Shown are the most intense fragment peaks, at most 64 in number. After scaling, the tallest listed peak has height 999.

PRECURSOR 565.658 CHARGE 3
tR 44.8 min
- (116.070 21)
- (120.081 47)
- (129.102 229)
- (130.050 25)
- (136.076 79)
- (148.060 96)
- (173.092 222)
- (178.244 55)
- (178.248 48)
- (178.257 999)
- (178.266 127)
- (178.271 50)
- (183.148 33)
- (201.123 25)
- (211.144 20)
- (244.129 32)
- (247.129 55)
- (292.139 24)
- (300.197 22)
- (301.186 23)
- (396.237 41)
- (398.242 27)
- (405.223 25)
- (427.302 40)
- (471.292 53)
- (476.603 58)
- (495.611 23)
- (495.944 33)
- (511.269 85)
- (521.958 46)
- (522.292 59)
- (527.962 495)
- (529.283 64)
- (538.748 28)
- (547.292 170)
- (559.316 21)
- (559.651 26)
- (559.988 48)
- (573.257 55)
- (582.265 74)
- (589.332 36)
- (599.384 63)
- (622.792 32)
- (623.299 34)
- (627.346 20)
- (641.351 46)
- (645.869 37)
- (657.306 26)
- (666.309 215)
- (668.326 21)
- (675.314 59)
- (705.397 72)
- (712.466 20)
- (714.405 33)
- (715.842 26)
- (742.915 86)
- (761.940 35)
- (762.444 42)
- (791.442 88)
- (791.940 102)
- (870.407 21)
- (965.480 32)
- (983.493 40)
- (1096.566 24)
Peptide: IPGHLNSYTIKGLKPG (secure, 99%)
Formula: C78H127N21O21; Calculated monoisotopic mass: 1693.9515 Da; Explained intensity: 40%; Protein match: Fibronectin (FN1, P02751); Protein positions: 659-674; Taxon: Homo sapiens; Order taken from the database: N6-T9, P15-G16
Peak assignments:
| m/z | ion |
|---|---|
| 136.076 | imm. Y |
| 173.092 | y_2 |
| 183.148 | a_2 |
| 211.144 | b_2 |
| 292.139 | internal PGH |
| 300.197 | y_6++ |
| 301.186 | y_3 |
| 405.223 | b_4 |
| 427.302 | internal KGLK |
| 471.292 | y_5 |
| 476.603 | y_13+++ |
| 495.611 | y_14+++ |
| 495.944 | y_14+++ 13C |
| 527.962 | y_15+++ |
| 559.651 | prec-H2O+++ |
| 559.988 | prec-NH3+++ |
| 589.332 | y_11++ |
| 599.384 | y_6 |
| 641.351 | b_12++ |
| 645.869 | y_12++ |
| 705.397 | y_13-H2O++ |
| 712.466 | y_7 |
| 714.405 | y_13++ |
| 742.915 | y_14++ |
| 761.940 | b_14++ |
| 762.444 | b_14++ 13C |
| 791.442 | y_15++ |
| 791.940 | y_15++ 13C |
| 965.480 | b_9-H2O |
| 983.493 | b_9 |
| 1096.566 | b_10 |

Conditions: Sample origin: Homo sapiens. Experimental condition: material: brain tumor tissue; clinical group: medulloblastoma; extract: HLA class II immunoprecipitation (Tü39 and L243). Measurement was carried out with no protease digestion. Setup: Orbitrap Fusion Lumos, HCD.